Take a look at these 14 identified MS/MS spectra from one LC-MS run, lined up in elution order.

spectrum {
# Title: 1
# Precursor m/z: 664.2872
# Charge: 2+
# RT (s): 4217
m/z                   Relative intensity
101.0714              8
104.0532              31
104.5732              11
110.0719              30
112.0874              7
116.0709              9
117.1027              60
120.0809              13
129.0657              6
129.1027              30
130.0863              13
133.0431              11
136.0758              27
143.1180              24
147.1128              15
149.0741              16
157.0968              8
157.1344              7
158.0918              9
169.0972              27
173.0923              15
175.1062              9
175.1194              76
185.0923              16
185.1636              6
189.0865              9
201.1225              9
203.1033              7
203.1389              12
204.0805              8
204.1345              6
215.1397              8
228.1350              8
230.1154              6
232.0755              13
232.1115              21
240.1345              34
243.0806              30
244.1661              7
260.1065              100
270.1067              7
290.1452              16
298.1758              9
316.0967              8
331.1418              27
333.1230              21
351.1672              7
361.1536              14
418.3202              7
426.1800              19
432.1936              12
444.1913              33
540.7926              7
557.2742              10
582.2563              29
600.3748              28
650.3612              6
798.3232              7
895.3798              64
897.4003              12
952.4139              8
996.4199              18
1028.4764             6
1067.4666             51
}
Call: VC(cam)ATPTDYEDR picked at isotope +1
Match confidence: very strong
Could also be: none close
Modified residues: carbamidomethylation on C2
Elemental formula: C54H83N15O22S
Backbone bonds with an ion: 7 of 10
Stretches of unproven order: V1-C2, T6-D7, Y8-E9
Peaks accounted for:
175.12 → y1
290.15 → y2
582.26 → y4
798.32 → y6
895.38 → y7
996.42 → y8
1067.47 → y9
260.11 → b2
331.14 → b3
432.19 → b4
158.09 → y1-NH3
232.11 → a2
333.12 → int(C(cam)AT)
112.09 → Imm-R-NH3
133.04 → Imm-C(cam)
136.08 → Imm-Y

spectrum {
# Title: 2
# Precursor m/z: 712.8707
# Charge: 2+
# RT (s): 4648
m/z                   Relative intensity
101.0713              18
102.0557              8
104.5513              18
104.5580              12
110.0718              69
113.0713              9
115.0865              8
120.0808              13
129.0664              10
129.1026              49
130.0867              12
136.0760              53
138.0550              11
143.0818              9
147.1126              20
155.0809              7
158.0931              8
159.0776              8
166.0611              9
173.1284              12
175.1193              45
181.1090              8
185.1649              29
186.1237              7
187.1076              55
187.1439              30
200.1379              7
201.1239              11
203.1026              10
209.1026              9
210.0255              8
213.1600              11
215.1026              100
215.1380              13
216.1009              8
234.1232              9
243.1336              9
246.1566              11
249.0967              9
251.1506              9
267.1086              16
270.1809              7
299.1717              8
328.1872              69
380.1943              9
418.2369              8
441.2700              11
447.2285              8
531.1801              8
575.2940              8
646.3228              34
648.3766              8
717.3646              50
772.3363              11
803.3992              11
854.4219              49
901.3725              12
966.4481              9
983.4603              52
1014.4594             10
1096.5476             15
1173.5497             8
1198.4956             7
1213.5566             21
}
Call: DVLIEHAAQQSGR picked at isotope +1
Match confidence: very strong
Could also be: none close
Modified residues: none
Elemental formula: C59H98N20O21
Backbone bonds with an ion: 9 of 12
Stretches of unproven order: D1-V2, Q10-G12
Peaks accounted for:
175.12 → y1
447.23 → y4
575.29 → y5
646.32 → y6
717.36 → y7
854.42 → y8
983.46 → y9
1096.55 → y10
215.10 → b2
328.19 → b3
441.27 → b4
158.09 → y1-NH3
966.45 → y9-NH3
187.11 → a2
115.09 → int(AA-CO)
143.08 → int(AA)
181.11 → int(HA-CO)
185.16 → int(VL-CO)
209.10 → int(HA)
213.16 → int(VL)
215.14 → int(IE-CO)
243.13 → int(IE)
249.10 → int(EH-H2O)
267.11 → int(EH)
380.19 → int(IEH)
101.07 → Imm-Q
102.06 → Imm-E
110.07 → Imm-H

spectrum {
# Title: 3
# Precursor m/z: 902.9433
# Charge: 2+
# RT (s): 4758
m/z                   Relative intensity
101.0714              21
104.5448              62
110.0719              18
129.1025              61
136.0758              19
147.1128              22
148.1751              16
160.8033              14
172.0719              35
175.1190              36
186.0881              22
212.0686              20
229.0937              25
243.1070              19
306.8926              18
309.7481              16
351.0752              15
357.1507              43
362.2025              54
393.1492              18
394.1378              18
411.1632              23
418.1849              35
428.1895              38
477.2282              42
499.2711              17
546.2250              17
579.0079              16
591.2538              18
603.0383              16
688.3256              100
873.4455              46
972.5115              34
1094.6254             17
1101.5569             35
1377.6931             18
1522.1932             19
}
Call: NGGQAYLEVGKPNN(deam)GGTK
Match confidence: strong
Could also be: none close
Modified residues: deamidation on N14
Elemental formula: C76H121N23O28
Backbone bonds with an ion: 12 of 17
Stretches of unproven order: N1-G2, G10-K11, P12-N13, G15-T17
Peaks accounted for:
147.11 → y1
362.20 → y4
477.23 → y5
688.33 → y7
873.45 → y9
972.51 → y10
1101.56 → y11
1377.69 → y13
172.07 → b2
229.09 → b3
357.15 → b4
428.19 → b5
591.25 → b6
129.10 → y1-H2O
212.07 → b3-NH3
411.16 → b5-NH3
186.09 → int(GQ)
243.11 → int(GGQ)
101.07 → Imm-Q
136.08 → Imm-Y

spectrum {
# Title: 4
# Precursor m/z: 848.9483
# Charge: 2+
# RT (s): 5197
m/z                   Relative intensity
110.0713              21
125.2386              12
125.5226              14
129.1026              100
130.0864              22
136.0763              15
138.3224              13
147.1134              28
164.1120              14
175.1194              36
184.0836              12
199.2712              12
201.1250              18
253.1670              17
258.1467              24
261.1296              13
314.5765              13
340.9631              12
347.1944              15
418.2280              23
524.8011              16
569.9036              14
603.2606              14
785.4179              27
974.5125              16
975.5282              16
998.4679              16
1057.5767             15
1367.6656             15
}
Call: KSLTEYGEKLEAAEK picked at isotope +1
Match confidence: strong
Could also be: none close
Modified residues: none
Elemental formula: C74H122N18O27
Backbone bonds with an ion: 5 of 14
Stretches of unproven order: K1-L3, T4-Y6, G7-E11, A13-E14
Peaks accounted for:
147.11 → y1
347.19 → y3
418.23 → y4
974.51 → y9
1367.67 → y12
129.10 → y1-H2O
130.09 → y1-NH3
258.15 → y2-H2O
136.08 → Imm-Y

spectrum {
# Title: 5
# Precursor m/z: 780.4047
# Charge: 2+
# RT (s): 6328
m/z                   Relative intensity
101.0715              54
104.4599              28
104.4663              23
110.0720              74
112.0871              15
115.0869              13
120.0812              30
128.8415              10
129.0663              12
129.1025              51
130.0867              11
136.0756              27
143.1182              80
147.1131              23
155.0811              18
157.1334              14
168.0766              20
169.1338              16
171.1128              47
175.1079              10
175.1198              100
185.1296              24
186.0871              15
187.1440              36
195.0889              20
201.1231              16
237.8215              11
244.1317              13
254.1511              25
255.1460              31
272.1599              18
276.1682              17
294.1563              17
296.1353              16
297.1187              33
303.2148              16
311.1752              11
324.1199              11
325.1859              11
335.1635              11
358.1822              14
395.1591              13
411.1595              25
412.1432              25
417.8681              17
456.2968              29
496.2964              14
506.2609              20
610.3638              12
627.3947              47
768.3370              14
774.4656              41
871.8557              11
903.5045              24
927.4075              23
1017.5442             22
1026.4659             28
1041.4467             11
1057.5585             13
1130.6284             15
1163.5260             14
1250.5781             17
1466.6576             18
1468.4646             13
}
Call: QGQDLNEFPNLKR picked at isotope +1
Match confidence: very strong
Could also be: none close
Modified residues: none
Elemental formula: C67H107N21O22
Backbone bonds with an ion: 8 of 12
Stretches of unproven order: Q1-G2, Q3-D4, P9-L11
Peaks accounted for:
175.12 → y1
303.21 → y2
627.39 → y5
774.47 → y6
903.50 → y7
1017.54 → y8
1130.63 → y9
186.09 → b2
610.36 → y5-NH3
168.08 → b2-H2O
296.14 → b3-H2O
297.12 → b3-NH3
411.16 → b4-H2O
412.14 → b4-NH3
101.07 → a1
325.19 → int(PNL)
112.09 → Imm-R-NH3
120.08 → Imm-F

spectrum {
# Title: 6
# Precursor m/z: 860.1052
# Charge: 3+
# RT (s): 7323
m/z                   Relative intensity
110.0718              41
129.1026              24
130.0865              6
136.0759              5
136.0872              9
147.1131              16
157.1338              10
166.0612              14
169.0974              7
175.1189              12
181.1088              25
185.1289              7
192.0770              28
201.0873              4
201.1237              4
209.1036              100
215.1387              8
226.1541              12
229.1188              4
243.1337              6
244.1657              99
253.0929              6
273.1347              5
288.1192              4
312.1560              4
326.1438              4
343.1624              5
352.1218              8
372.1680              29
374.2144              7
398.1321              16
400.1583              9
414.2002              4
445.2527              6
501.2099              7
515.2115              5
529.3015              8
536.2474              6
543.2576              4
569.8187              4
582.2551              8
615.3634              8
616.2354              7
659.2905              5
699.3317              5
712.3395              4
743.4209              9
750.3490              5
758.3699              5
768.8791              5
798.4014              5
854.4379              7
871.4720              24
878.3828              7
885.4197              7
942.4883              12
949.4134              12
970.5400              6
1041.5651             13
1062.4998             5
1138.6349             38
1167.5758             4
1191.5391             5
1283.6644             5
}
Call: AHYEN(deam)GKKHDIEIVAINDLGDPK picked at isotope +1
Match confidence: strong
Could also be: none close
Modified residues: deamidation on N5
Elemental formula: C113H177N31O38
Backbone bonds with an ion: 11 of 22
Stretches of unproven order: A1-H2, G6-E12, A15-I16, N17-D18, L19-D21
Peaks accounted for:
147.11 → y1
244.17 → y2
529.30 → y5
758.37 → y7
942.49 → y9
1041.57 → y10
209.10 → b2
372.17 → b3
501.21 → b4
616.24 → b5
712.34 → b12++
768.88 → b13++
1167.58 → b21++
129.10 → y1-H2O
130.09 → y1-NH3
226.15 → y2-H2O
854.44 → y8-NH3
181.11 → a2
157.13 → int(AI-CO)
185.13 → int(AI)
201.12 → int(DI-CO)
215.14 → int(IE-CO)
229.12 → int(DI)
243.13 → int(IE)
253.09 → int(HD)
343.16 → int(IND)
414.20 → int(AIND)
110.07 → Imm-H
136.08 → Imm-Y

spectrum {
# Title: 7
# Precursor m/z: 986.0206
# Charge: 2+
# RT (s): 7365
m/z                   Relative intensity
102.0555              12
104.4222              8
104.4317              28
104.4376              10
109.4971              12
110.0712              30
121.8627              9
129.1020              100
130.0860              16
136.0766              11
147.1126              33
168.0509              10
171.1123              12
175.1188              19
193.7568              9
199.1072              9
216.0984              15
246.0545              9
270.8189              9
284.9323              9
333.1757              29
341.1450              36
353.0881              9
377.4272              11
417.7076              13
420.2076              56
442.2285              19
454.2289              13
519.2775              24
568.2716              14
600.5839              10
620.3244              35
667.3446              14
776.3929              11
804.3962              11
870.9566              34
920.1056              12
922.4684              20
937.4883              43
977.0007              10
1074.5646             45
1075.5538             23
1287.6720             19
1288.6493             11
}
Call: KTPDQLNVHGFITVSGEK picked at isotope +1
Match confidence: very strong
Could also be: none close
Modified residues: none
Elemental formula: C87H140N24O28
Backbone bonds with an ion: 10 of 17
Stretches of unproven order: K1-T2, P3-D4, Q5-L6, N7-V8, G10-I12, G16-E17
Peaks accounted for:
147.11 → y1
333.18 → y3
420.21 → y4
519.28 → y5
620.32 → y6
937.49 → y9
1074.56 → y10
1287.67 → y12
870.96 → y16++
442.23 → b4
129.10 → y1-H2O
130.09 → y1-NH3
667.34 → b12-NH3++
977.00 → prec-NH3++
171.11 → int(TP-CO)
199.11 → int(TP)
341.15 → int(PDQ)
454.23 → int(PDQL)
568.27 → int(PDQLN)
102.06 → Imm-E
110.07 → Imm-H

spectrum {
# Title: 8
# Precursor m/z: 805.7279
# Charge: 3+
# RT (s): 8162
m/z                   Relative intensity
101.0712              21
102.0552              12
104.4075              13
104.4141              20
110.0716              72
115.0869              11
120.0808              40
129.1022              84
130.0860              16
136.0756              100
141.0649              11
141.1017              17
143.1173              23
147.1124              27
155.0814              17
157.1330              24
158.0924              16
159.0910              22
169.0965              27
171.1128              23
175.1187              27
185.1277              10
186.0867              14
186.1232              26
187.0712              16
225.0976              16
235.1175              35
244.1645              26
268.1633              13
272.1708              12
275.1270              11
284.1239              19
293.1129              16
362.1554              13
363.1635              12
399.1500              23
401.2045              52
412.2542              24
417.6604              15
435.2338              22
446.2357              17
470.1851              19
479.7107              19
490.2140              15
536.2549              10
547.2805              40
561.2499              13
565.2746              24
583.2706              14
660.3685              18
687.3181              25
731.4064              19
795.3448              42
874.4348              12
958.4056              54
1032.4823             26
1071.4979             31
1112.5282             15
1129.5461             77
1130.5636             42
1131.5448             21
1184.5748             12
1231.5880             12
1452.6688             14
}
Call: SHHQAYAYLLTPGEDAITNNAK picked at isotope +1
Match confidence: very strong
Could also be: none close
Modified residues: none
Elemental formula: C106H160N30O35
Backbone bonds with an ion: 15 of 21
Stretches of unproven order: S1-H2, Y6-A7, G13-D15, N19-A21
Peaks accounted for:
147.11 → y1
446.24 → y4
547.28 → y5
660.37 → y6
731.41 → y7
1032.48 → y10
1129.55 → y11
565.27 → y11++
225.10 → b2
362.16 → b3
490.21 → b4
561.25 → b5
795.34 → b7
958.41 → b8
479.71 → b8++
1071.50 → b9
536.25 → b9++
1184.57 → b10
129.10 → y1-H2O
130.09 → y1-NH3
1112.53 → y11-NH3
155.08 → int(PG)
157.13 → int(AI-CO)
158.09 → int(NA-CO)
185.13 → int(AI)
186.09 → int(NA)
187.07 → int(GE)
284.12 → int(PGE)
363.16 → int(QAY)
399.15 → int(PGED)
401.20 → int(DAIT)
470.19 → int(PGEDA)
583.27 → int(PGEDAI)
101.07 → Imm-Q
102.06 → Imm-E
110.07 → Imm-H
136.08 → Imm-Y

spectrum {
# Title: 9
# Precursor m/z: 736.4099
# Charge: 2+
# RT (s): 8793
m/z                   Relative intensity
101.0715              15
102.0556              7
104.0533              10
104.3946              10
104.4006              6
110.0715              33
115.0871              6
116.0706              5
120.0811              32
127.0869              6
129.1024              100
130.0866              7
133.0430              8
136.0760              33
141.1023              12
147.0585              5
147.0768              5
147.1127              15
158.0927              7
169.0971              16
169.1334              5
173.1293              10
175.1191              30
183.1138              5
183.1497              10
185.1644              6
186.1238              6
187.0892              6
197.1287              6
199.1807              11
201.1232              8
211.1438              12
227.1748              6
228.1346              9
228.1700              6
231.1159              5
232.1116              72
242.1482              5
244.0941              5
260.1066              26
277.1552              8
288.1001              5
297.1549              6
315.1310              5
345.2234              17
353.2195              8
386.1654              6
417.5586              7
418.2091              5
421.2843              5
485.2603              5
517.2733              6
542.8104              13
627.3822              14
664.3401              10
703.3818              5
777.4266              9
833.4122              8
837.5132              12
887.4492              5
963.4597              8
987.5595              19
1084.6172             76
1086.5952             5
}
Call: C(cam)VKPPIIFGDVAR
Match confidence: very strong
Could also be: none close
Modified residues: carbamidomethylation on C1
Elemental formula: C67H110N18O17S
Backbone bonds with an ion: 8 of 12
Stretches of unproven order: C1-V2, P5-I6, G9-D10, V11-A12
Peaks accounted for:
175.12 → y1
345.22 → y3
517.27 → y5
664.34 → y6
777.43 → y7
987.56 → y9
1084.62 → y10
542.81 → y10++
260.11 → b2
485.26 → b4
158.09 → y1-NH3
133.04 → a1
232.11 → a2
421.28 → int(PPII)
120.08 → Imm-F

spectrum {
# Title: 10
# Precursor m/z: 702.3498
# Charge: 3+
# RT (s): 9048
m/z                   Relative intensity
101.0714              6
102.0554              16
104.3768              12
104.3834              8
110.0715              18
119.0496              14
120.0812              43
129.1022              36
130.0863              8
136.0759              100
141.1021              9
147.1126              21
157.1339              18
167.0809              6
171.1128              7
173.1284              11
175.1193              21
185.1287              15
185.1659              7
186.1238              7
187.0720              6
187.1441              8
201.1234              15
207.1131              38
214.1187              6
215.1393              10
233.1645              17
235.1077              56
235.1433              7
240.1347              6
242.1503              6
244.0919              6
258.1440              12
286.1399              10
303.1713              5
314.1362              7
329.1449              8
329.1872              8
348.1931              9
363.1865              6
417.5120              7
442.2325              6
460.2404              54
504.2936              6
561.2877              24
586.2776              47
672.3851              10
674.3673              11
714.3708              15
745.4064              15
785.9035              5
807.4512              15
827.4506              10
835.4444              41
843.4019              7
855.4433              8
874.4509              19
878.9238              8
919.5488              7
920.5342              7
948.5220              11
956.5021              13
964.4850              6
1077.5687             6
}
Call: YALAN(deam)GIAC(cam)NVEIKPC(cam)PGR picked at isotope +1
Match confidence: strong
Could also be: none close
Modified residues: deamidation on N5, carbamidomethylation on C9 and carbamidomethylation on C16
Elemental formula: C90H146N26O28S2
Backbone bonds with an ion: 10 of 18
Stretches of unproven order: Y1-A2, G6-V11, P15-C16, P17-G18
Peaks accounted for:
175.12 → y1
329.19 → y3
586.28 → y5
714.37 → y6
827.45 → y7
956.50 → y8
785.90 → y14++
843.40 → y15++
878.92 → y16++
235.11 → b2
348.19 → b3
207.11 → a2
242.15 → int(GIA)
244.09 → int(AN(deam)G)
286.14 → int(N(deam)GI)
102.06 → Imm-E
136.08 → Imm-Y

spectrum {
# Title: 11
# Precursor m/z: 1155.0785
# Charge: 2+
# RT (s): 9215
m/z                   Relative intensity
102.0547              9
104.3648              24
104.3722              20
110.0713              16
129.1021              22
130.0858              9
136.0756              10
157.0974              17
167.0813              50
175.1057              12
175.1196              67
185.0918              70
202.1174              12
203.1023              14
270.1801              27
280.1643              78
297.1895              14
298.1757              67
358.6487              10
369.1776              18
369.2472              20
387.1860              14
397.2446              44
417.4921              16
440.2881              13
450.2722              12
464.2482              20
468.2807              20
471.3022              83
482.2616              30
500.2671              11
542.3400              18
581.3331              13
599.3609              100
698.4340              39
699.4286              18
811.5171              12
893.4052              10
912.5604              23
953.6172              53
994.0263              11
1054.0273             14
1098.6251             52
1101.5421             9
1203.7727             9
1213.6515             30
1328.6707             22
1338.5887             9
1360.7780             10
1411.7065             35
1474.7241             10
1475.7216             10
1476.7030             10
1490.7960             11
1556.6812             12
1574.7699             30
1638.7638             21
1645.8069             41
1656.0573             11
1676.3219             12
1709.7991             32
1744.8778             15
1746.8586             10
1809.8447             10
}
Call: TTPSIVAYM(ox)DDGETLVGAPAKR picked at isotope +1
Match confidence: very strong
Could also be: none close
Modified residues: oxidation on M9
Elemental formula: C99H162N26O35S
Backbone bonds with an ion: 15 of 21
Stretches of unproven order: P3-S4, V6-A7, G12-E13, P19-K21
Peaks accounted for:
175.12 → y1
471.30 → y4
542.34 → y5
599.36 → y6
698.43 → y7
811.52 → y8
912.56 → y9
1098.63 → y11
1213.65 → y12
1328.67 → y13
1475.72 → y14
1638.76 → y15
203.10 → b2
387.19 → b4
500.27 → b5
1709.80 → b16
1411.71 → y14-CH4SO
1574.77 → y15-CH4SO
1645.81 → y16-CH4SO
1744.88 → y17-CH4SO
185.09 → b2-H2O
369.18 → b4-H2O
482.26 → b5-H2O
581.33 → b6-H2O
175.11 → a2
129.10 → int(VG-CO)
157.10 → int(VG)
270.18 → int(LVG)
280.16 → int(PSI-H2O)
297.19 → int(PAK)
298.18 → int(PSI)
397.24 → int(PSIV)
468.28 → int(PSIVA)
102.05 → Imm-E
136.08 → Imm-Y

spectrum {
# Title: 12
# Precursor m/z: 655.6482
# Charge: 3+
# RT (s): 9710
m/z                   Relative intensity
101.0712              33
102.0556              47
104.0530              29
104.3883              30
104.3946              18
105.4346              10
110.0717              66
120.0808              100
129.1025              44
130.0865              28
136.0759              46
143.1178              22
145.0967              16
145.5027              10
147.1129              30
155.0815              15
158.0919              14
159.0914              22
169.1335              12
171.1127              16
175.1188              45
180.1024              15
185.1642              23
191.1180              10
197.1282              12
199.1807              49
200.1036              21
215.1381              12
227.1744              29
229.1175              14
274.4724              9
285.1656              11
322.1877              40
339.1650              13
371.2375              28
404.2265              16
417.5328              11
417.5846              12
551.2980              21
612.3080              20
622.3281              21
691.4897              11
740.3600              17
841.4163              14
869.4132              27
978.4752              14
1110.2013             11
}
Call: RQPTEQEMNDLAFAWK picked at isotope +1
Match confidence: strong
Could also be: RQPTEQEMN(deam)DLAFAWK (very weak)
A deamidated peptide is hard to tell from a heavier isotope of the unmodified one.
Modified residues: none
Elemental formula: C86H130N24O27S
Backbone bonds with an ion: 8 of 15
Stretches of unproven order: R1-Q2, P3-E5, M8-L11, A14-W15
Peaks accounted for, assuming the first:
147.11 → y1
404.23 → y3
551.30 → y4
622.33 → y5
285.17 → b2
612.31 → b5
740.36 → b6
869.41 → b7
129.10 → y1-H2O
130.09 → y1-NH3
841.42 → a7
101.07 → Imm-Q
102.06 → Imm-E
104.05 → Imm-M
120.08 → Imm-F
159.09 → Imm-W

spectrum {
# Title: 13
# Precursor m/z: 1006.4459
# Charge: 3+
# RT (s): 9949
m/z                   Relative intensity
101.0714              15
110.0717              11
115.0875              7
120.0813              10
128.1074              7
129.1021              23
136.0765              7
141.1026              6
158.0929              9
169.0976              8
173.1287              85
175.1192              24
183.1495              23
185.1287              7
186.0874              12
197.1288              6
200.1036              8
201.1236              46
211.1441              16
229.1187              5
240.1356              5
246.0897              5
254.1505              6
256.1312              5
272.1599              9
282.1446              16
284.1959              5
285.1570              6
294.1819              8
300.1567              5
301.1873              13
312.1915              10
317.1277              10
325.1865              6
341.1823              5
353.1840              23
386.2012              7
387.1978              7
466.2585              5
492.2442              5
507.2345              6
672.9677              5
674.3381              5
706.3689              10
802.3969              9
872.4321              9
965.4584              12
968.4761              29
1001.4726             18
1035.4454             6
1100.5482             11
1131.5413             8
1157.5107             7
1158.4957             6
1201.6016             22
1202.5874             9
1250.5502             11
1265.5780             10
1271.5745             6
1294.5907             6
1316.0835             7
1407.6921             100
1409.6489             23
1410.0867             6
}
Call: TVANMADFVC(cam)GANREDYHYQGANWAR picked at isotope +1
Match confidence: strong
Could also be: none close
Modified residues: carbamidomethylation on C10
Elemental formula: C129H186N40O41S2
Backbone bonds with an ion: 10 of 25
Stretches of unproven order: T1-V2, A6-D7, F8-D16, Y17-H18, G21-A25
Peaks accounted for:
175.12 → y1
674.34 → y6
802.40 → y7
965.46 → y8
1265.58 → y10
1157.51 → y19++
1250.55 → y21++
1316.08 → y22++
201.12 → b2
272.16 → b3
386.20 → b4
158.09 → y1-NH3
254.15 → b3-H2O
173.13 → a2
285.16 → int(VAN)
317.13 → int(ANM)
101.07 → Imm-Q
110.07 → Imm-H
120.08 → Imm-F
136.08 → Imm-Y

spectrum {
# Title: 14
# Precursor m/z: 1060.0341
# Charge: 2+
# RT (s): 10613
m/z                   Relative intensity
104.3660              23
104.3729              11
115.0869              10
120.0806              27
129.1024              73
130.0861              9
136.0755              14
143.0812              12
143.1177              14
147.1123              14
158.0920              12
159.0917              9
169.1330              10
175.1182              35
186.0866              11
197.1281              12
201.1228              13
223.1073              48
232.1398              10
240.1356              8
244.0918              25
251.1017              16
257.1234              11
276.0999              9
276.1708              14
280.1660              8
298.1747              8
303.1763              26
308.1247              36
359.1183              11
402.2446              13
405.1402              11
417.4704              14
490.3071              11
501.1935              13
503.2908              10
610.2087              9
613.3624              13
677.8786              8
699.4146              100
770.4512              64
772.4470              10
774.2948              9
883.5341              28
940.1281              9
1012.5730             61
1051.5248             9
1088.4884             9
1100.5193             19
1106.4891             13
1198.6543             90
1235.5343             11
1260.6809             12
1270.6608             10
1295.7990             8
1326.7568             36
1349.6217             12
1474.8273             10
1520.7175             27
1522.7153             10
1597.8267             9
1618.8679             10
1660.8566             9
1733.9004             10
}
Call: AANEDGSFKWEIAPVTVAGR picked at isotope +1
Match confidence: very strong
Could also be: none close
Modified residues: none
Elemental formula: C94H144N26O30
Backbone bonds with an ion: 14 of 19
Stretches of unproven order: E4-D5, G6-F8, P14-V15
Peaks accounted for:
175.12 → y1
232.14 → y2
303.18 → y3
402.24 → y4
503.29 → y5
699.41 → y7
770.45 → y8
883.53 → y9
1012.57 → y10
1198.65 → y11
1326.76 → y12
143.08 → b2
257.12 → b3
501.19 → b5
1106.49 → b10
1235.53 → b11
158.09 → y1-NH3
1088.49 → b10-H2O
115.09 → a2
169.13 → int(PV-CO)
186.09 → int(AN)
197.13 → int(PV)
201.12 → int(VT)
244.09 → int(NE)
276.17 → int(FK)
280.17 → int(PVT-H2O)
298.17 → int(PVT)
359.12 → int(NED)
120.08 → Imm-F
159.09 → Imm-W

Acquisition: The sample comes from Bordetella bronchiseptica. Sample details: material: cells; medium: Stainer-Scholte medium. Proteins were digested with trypsin. Mass spectrometer used: Q Exactive.